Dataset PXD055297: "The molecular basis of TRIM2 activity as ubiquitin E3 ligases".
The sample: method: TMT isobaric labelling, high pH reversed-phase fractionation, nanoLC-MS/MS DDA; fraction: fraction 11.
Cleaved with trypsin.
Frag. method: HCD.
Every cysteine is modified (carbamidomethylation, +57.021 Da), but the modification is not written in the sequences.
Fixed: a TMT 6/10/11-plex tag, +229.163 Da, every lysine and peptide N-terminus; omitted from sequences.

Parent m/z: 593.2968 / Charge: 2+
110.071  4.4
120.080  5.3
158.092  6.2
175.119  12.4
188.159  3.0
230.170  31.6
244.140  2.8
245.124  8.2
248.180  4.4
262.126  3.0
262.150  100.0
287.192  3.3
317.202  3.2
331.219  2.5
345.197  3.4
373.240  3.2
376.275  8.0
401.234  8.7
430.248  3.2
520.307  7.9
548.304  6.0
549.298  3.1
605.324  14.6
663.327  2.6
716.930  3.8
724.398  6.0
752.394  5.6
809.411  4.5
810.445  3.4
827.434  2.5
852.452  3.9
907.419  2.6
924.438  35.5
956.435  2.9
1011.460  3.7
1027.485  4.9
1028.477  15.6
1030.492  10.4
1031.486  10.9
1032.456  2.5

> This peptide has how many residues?
9 residues.

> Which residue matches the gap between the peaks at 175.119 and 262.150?
Delta = 87.031; match: serine (S) (residue mass 87.032).

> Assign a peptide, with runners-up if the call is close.
GNFGFGDSR, probability 0.99

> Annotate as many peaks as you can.
120.080 is imm F, 158.092 is y1-17, 175.119 is y1, 230.170 is cleaved tag, 244.140 is y2-18, 245.124 is y2-17, 262.150 is y2, 287.192 is b1, 373.240 is a2, 401.234 is b2, 520.307 is a3, 548.304 is b3, 605.324 is b4, 724.398 is a5, 752.394 is b5, 809.411 is b6, 907.419 is b7-17, 924.438 is b7, 1011.460 is b8